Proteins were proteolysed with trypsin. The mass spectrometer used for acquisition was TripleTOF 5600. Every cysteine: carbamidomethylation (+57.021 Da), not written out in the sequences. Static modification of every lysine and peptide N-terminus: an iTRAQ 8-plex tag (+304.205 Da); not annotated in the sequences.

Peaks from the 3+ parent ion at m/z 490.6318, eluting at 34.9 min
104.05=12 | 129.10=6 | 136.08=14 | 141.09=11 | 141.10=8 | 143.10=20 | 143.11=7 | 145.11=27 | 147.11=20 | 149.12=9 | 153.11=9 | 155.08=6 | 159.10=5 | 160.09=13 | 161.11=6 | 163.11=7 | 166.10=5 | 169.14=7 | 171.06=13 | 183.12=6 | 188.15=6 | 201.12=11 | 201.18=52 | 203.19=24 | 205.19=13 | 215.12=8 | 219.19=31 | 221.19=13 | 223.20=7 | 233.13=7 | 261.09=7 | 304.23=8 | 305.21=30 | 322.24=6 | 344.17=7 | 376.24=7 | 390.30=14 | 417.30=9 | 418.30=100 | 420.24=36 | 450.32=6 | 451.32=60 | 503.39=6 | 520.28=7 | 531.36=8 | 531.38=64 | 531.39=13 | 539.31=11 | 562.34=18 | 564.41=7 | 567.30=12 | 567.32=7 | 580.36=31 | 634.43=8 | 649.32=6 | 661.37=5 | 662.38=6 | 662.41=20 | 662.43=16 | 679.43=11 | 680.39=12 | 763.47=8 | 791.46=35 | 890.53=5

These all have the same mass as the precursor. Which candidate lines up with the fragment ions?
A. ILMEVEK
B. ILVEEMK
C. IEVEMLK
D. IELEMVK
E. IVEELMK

A (ILMEVEK).

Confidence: 0.99
Annotation:
m/z 418.30: b1
m/z 531.38: b2
m/z 451.32: y1
m/z 791.46: b4
m/z 580.36: y2
m/z 305.21: whole tag
m/z 662.41: b3
m/z 562.34: y2-H2O
m/z 390.30: a1
m/z 104.05: immonium M
m/z 679.43: y3
m/z 634.43: a3
m/z 763.47: a4
m/z 503.39: a2
m/z 890.53: b5